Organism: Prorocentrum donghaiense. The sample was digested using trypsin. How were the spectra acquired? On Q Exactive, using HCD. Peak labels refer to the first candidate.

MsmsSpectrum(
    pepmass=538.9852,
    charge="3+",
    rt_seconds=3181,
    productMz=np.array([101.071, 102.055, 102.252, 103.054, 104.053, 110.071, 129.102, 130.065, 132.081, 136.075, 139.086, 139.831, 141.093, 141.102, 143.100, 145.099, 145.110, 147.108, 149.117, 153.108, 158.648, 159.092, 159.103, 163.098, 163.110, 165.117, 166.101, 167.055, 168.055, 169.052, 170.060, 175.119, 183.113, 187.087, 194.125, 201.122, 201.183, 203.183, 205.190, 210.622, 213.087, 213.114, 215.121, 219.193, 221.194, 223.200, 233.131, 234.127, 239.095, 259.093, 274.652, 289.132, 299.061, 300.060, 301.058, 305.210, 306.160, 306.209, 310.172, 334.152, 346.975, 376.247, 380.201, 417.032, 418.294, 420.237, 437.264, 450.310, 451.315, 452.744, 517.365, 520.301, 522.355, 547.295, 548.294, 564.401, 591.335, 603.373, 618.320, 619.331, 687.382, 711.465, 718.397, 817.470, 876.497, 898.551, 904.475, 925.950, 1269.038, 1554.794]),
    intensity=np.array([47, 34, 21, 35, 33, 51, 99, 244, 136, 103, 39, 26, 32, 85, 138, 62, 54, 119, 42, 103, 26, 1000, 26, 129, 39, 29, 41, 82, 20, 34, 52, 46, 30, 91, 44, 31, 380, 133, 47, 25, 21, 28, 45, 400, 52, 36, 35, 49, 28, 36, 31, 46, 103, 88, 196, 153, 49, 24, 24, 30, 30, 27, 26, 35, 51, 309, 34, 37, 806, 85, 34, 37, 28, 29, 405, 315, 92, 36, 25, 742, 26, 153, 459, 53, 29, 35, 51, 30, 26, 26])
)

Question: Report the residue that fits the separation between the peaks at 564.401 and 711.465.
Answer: The observed gap, 147.064, agrees with the residue mass of phenylalanine (F), 147.068.

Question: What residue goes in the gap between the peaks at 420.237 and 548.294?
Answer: Gap 128.057: glutamine (Q), residue mass 128.059.

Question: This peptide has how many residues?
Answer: It has 8 residues.

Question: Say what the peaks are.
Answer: 451.315 is y1 +K[iTRAQ8plex], 564.401 is y2 +L, 711.465 is y3 +F, 420.237 is b1 +[iTRAQ8plex]-D, 548.294 is b2 +Q, 619.331 is b3 +A, 718.397 is b4 +V, 904.475 is b5 +W, 520.301 is a2, 591.335 is a3, 306.160 is WF-28 internal, 334.152 is WF internal, 101.071 is imm(Q), 159.092 is imm(W), 305.210 is whole tag

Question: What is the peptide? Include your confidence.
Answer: [iTRAQ8plex]-DQAVWFLK[iTRAQ8plex]
Chance of being right: 0.99

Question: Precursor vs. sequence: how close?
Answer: Referenced to the computed m/z of 538.9870, the error is -3.3 ppm.

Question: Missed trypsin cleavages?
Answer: No.

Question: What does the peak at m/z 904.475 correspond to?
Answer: m/z 904.475: b5, the first 5 residues (DQAVW), charge 1+.

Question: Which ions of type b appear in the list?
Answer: b1, b2, b3, b4 and b5.